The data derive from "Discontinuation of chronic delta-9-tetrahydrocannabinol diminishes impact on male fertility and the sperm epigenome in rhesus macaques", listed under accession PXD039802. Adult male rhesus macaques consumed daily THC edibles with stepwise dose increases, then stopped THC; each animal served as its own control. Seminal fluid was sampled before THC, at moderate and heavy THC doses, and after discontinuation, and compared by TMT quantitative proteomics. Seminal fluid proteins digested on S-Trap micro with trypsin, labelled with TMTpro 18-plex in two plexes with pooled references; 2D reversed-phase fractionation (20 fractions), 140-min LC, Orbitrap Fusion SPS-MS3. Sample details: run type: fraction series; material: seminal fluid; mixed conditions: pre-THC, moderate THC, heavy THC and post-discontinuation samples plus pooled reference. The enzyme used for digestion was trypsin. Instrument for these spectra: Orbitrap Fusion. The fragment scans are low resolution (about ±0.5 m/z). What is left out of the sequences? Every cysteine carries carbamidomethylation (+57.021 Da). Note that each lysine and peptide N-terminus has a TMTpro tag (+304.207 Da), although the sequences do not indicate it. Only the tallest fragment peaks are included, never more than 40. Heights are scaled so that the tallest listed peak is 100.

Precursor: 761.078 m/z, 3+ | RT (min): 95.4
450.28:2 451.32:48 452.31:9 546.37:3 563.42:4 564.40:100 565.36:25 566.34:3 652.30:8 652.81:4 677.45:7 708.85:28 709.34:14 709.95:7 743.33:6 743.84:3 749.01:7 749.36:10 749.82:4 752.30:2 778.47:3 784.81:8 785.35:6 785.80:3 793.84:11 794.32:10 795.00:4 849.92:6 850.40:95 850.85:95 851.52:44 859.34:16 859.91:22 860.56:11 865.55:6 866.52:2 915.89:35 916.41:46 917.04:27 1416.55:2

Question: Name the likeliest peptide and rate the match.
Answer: FANCNYNDISTLLK (near certain)

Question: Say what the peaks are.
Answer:
m/z 451.32: y1
m/z 564.40: y2
m/z 677.45: y3
m/z 778.47: y4
m/z 865.55: y5
m/z 652.30: b8²⁺
m/z 1416.55: b9
m/z 708.85: b9²⁺
m/z 752.30: b10²⁺
m/z 859.91: b12²⁺
m/z 916.41: b13²⁺
m/z 546.37: y2-H2O
m/z 793.84: b11-H2O²⁺
m/z 850.85: b12-H2O²⁺
m/z 565.36: y2 iso1
m/z 866.52: y5 iso1

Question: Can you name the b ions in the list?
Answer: b8, b9, b10, b12 and b13.

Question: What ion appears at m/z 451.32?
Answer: m/z 451.32: y1, the last residue (K), charge 1+.

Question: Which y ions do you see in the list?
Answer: y1, y2, y3, y4 and y5.

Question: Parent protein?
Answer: CD59 glycoprotein (C14H11orf91, A0A5F8AJX4), residues 133 to 146 (other genes whose proteins hold it: 1).